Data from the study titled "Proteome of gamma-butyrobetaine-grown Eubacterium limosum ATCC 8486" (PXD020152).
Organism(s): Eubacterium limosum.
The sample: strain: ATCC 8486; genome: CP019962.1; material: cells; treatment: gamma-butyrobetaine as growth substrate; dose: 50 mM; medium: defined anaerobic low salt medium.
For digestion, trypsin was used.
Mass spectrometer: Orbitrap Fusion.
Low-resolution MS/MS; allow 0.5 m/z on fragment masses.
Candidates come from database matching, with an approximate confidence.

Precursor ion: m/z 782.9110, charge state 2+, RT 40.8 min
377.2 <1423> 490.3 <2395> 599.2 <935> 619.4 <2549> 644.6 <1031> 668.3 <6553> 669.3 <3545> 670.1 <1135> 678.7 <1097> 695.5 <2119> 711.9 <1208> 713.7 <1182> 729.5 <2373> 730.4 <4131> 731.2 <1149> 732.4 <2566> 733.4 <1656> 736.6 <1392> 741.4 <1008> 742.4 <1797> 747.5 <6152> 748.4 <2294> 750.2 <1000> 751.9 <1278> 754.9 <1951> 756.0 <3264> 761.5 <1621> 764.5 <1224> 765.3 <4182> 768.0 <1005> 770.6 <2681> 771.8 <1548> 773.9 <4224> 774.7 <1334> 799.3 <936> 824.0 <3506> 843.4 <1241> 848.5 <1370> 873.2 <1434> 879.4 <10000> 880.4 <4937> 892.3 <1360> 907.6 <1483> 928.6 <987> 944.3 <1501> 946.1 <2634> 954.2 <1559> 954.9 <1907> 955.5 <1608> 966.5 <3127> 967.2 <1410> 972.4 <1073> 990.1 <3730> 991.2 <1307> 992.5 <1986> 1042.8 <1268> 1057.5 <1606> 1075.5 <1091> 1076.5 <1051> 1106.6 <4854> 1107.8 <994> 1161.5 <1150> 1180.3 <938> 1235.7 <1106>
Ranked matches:
* ESLENIFLELTEK | 99%
Calculated mass: 1563.8032 Da; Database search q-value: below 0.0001; Observed mass: 1563.807 Da
What each peak is:
377.2 <1423>[y3] 490.3 <2395>[y4] 599.2 <935>[unknown] 619.4 <2549>[y5] 644.6 <1031>[unknown] 668.3 <6553>[b6-H2O] 669.3 <3545>[b6-H2O iso1] 670.1 <1135>[unknown] 678.7 <1097>[unknown] 695.5 <2119>[unknown] 711.9 <1208>[unknown] 713.7 <1182>[unknown] 729.5 <2373>[unknown] 730.4 <4131>[unknown] 731.2 <1149>[unknown] 732.4 <2566>[y6] 733.4 <1656>[unknown] 736.6 <1392>[unknown] 741.4 <1008>[unknown] 742.4 <1797>[unknown] 747.5 <6152>[unknown] 748.4 <2294>[unknown] 750.2 <1000>[unknown] 751.9 <1278>[unknown] 754.9 <1951>[unknown] 756.0 <3264>[unknown] 761.5 <1621>[unknown] 764.5 <1224>[unknown] 765.3 <4182>[unknown] 768.0 <1005>[unknown] 770.6 <2681>[unknown] 771.8 <1548>[unknown] 773.9 <4224>[parent-H2O²⁺] 774.7 <1334>[unknown] 799.3 <936>[unknown] 824.0 <3506>[unknown] 843.4 <1241>[unknown] 848.5 <1370>[unknown] 873.2 <1434>[unknown] 879.4 <10000>[y7] 880.4 <4937>[y7 iso1] 892.3 <1360>[unknown] 907.6 <1483>[unknown] 928.6 <987>[unknown] 944.3 <1501>[unknown] 946.1 <2634>[unknown] 954.2 <1559>[unknown] 954.9 <1907>[unknown] 955.5 <1608>[unknown] 966.5 <3127>[unknown] 967.2 <1410>[unknown] 972.4 <1073>[unknown] 990.1 <3730>[unknown] 991.2 <1307>[unknown] 992.5 <1986>[y8] 1042.8 <1268>[unknown] 1057.5 <1606>[b9-H2O] 1075.5 <1091>[b9] 1076.5 <1051>[unknown] 1106.6 <4854>[y9] 1107.8 <994>[unknown] 1161.5 <1150>[unknown] 1180.3 <938>[unknown] 1235.7 <1106>[y10]